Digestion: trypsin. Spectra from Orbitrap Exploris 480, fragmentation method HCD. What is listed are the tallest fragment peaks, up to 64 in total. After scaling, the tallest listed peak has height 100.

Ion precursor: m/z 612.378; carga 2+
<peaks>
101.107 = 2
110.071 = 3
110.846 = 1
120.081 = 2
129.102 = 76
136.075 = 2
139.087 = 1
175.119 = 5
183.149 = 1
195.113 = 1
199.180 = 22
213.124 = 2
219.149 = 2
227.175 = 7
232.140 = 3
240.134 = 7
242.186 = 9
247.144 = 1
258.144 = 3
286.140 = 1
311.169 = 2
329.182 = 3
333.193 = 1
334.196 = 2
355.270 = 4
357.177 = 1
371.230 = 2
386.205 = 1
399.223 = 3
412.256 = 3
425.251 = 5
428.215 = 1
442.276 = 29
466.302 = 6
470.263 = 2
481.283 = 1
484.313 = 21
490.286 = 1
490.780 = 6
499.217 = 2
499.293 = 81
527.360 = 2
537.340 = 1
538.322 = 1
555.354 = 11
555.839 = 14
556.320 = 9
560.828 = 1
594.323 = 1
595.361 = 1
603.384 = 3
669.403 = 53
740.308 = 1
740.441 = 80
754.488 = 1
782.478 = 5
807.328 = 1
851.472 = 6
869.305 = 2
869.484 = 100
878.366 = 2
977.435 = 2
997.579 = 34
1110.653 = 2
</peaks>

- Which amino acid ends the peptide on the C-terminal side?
  Arginine, symbol R.

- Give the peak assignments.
  * 869.48 = y9
* 499.29 = y10 2+
* 740.44 = y8
* 997.58 = y10
* 442.28 = y4
* 199.18 = a2
* 484.31 = b4
* 555.84 = y11 2+
* 555.35 = b5
* 242.19 = int LK
* 240.13 = int KE-H2O
* 227.18 = b2
* 490.78 = y10-NH3 2+
* 466.30 = b4-H2O
* 851.47 = y9-H2O
* 425.25 = y4-NH3
* 782.48 = b8
* 175.12 = y1
* 355.27 = b3
* 329.18 = int KEA
* 258.14 = int KE
* 232.14 = y2
* 371.23 = int LKE
* 1110.65 = y11
* 311.17 = int KEA-H2O
* 101.11 = imm. K
* 537.34 = b5-H2O
* 386.21 = int KEAG
* 490.29 = y10-H2O 2+
* 538.32 = b5-NH3
* 595.36 = y6-NH3

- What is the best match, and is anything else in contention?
  LLKEAGGIPLGR [very high]

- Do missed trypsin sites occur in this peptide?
  Yes, 1: after K3.

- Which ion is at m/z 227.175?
  m/z 227.175 is identified as b2, representing the first 2 residues (LL), charge 1+.

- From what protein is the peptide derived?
  Glutamyl-tRNA(Gln) amidotransferase subunit A (gatA, B2UMP4), residues 102 to 113.

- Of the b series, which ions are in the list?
  b2, b3, b4, b5 and b8.